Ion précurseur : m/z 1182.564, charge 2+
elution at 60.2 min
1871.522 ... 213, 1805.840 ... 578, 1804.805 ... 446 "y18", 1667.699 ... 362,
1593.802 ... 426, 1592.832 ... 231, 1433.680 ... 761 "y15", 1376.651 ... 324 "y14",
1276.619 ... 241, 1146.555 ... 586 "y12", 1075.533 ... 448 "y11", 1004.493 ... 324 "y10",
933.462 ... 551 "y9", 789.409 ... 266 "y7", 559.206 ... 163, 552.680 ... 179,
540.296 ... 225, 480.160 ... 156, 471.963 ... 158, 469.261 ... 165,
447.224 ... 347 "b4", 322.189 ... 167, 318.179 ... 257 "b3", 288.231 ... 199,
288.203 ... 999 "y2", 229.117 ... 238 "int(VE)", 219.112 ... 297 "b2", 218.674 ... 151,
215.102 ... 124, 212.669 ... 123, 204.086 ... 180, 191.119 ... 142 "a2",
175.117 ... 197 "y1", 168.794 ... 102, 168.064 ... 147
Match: AFVEINEQGTEAAAGSGSEIDIR
Match probability: 99%
Alternative assignments: none
Modifications: none
Chemical formula: C99H158N28O39
Monoisotopic mass: 2363.1241 Da
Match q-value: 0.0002
From protein: Serpin B10 (SERPINB10, P48595)
Residues: 340-362
Protein's organism: Homo sapiens
Measured neutral mass: 2363.113 Da

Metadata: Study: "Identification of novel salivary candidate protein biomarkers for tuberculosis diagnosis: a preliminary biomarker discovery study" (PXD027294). Taxonomy: Homo sapiens. Sample conditions: material: saliva. Digested with trypsin. Instrument = Q Exactive; fragmentation = HCD.